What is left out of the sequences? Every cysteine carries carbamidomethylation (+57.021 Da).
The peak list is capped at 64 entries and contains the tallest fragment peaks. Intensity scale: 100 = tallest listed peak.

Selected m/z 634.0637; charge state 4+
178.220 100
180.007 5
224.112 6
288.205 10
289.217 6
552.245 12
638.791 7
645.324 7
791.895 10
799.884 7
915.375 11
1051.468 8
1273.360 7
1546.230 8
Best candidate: HGEIDYEAIVK[GG]LSDGFNGADLR
Match probability: 60%
Neutral mass: 2532.226 Da
Assigned peaks: y2 = 288.205 | b5 = 552.245 | y6 = 645.324 | b8 = 915.375 | y10 = 1051.468

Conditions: The origin of the sample is Homo sapiens. Experimental condition: strain: HEK293T; material: cells; genotype: mysterin RZ finger mutant (H4509A) overexpression; extract: K-ε-GG ubiquitin remnant peptide enrichment. Digestion of the proteins employed trypsin. The peptide ions were fragmented by HCD; the mass spectrometer was Orbitrap Fusion Lumos.